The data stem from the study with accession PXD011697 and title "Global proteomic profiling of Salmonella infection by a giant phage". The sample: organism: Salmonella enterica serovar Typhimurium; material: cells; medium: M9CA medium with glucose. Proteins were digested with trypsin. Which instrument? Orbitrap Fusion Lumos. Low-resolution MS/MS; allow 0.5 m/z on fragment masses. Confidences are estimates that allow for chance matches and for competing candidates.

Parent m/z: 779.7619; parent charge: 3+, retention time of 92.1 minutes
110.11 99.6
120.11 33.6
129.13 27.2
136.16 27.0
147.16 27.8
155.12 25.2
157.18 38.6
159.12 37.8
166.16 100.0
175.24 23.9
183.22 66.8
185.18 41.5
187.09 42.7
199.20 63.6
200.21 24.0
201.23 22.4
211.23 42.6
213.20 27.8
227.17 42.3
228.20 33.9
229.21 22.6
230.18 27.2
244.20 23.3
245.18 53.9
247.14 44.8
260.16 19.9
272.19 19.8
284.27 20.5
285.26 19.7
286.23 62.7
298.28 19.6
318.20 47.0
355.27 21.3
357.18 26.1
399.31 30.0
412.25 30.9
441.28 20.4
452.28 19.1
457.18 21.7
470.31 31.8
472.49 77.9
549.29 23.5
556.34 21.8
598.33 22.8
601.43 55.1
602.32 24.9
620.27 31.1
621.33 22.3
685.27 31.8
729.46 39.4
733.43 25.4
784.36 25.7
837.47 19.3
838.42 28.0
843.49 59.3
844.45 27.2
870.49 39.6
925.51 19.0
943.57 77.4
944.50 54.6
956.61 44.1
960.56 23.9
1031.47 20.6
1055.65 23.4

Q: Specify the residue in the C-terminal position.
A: Lysine [K].

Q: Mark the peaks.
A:
y1 +K	147.16
y2 +L	260.16
y7	729.46
y8 +N	843.49
y9 +L	956.61
y10 +V	1055.65
y16^2+	870.49
b2 +SV	187.09
b3 +V	286.23
b4 +L	399.31
b5 +A	470.31
b6 +Q	598.33
y1-H2O	129.13
y3-H2O	355.27
y17-H2O^2+	925.51
b5-H2O	452.28
a2	159.12
y8 isotope	844.45

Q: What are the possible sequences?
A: SVVLAQPM(ox)PDVEVLNGGLEILK
ID confidence: 0.99
Runners-up: nothing close

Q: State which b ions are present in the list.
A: b2, b3, b4, b5 and b6.

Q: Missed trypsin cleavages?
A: No, none.